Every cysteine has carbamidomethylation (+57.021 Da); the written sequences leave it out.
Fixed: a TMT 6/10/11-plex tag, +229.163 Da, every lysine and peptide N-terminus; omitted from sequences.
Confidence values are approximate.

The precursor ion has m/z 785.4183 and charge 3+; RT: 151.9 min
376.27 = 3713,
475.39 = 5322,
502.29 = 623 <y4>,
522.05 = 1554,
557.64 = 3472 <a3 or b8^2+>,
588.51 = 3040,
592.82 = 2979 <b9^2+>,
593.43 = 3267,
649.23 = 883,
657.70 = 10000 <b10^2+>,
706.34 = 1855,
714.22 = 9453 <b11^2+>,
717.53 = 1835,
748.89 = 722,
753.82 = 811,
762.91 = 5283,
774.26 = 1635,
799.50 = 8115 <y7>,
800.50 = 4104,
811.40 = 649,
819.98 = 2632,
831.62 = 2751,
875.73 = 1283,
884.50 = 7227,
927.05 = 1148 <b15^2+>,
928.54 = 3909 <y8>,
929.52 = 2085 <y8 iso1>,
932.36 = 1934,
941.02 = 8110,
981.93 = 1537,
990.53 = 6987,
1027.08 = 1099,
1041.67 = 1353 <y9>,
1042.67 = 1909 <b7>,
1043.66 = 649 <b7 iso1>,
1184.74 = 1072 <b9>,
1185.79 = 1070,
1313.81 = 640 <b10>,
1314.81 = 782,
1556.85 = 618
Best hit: LELQSLEAAEIEPEAQAQR, highly likely
Modifications: only the fixed ones | Precursor mass error: +0.1 ppm | Intensity explained: 40% | Species: Homo sapiens | Residues whose order the peaks leave open: L1-E7, P13-A15, Q16-R19

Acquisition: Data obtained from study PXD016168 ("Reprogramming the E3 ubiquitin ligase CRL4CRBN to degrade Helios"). In terms of species, the sample is from Homo sapiens. Experimental condition: run type: fraction series; strain: Jurkat; material: cells; health: T-cell acute lymphoblastic leukemia cell line; time: 4 hours; tmt channels: vehicle (DMSO) x3, ALV1 1 µM, ALV2 1 µM; fraction: 12. The peptides result from digestion with trypsin. The instrument was Orbitrap Fusion Lumos, and the fragmentation method was CID. Fragment m/z values are accurate only to about 0.5.